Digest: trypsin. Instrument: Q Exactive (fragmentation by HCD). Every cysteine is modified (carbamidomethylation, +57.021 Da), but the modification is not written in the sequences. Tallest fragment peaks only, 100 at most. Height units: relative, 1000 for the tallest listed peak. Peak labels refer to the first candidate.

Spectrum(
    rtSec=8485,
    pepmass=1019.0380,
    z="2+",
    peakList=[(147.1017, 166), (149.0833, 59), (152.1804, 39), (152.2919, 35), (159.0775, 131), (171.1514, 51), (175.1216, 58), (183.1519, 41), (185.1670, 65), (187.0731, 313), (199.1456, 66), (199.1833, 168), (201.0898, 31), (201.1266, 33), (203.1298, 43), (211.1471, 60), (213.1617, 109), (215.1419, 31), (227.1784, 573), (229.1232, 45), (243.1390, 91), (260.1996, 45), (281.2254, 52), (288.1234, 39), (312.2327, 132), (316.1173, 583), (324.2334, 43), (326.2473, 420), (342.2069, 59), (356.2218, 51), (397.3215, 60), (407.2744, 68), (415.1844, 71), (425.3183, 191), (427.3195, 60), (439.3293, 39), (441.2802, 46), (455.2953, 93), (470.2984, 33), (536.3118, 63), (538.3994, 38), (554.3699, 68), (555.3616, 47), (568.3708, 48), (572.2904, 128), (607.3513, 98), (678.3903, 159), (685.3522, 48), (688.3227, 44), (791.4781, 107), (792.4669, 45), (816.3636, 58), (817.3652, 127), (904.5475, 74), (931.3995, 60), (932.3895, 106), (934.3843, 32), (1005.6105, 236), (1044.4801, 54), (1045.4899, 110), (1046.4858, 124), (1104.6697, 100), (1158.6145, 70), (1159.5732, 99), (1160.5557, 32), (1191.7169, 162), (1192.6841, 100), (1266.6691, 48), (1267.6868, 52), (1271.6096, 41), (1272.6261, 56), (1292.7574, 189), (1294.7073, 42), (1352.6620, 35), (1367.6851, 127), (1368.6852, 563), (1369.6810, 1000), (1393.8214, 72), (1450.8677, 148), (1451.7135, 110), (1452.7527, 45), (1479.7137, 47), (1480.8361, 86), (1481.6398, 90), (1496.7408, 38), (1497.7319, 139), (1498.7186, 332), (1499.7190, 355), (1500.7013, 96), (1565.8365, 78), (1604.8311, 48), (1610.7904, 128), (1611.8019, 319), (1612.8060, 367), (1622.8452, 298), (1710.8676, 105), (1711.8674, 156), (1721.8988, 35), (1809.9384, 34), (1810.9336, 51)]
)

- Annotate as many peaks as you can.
  260.1996 (y2); 407.2744 (y3); 536.3118 (y4); 607.3513 (y5); 678.3903 (y6); 791.4781 (y7); 904.5475 (y8); 1005.6105 (y9); 1104.6697 (y10); 1191.7169 (y11); 1292.7574 (y12); 1393.8214 (y13); 1565.8365 (y15); 1622.8452 (y16); 187.0731 (b2); 316.1173 (b3); 415.1844 (b4); 1604.8311 (y16-H2O); 1612.8060 (b17-H2O); 159.0775 (a2); 288.1234 (a3)

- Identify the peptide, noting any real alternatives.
  1. DAEVGDGTTSVTLLAAEFLK: 99%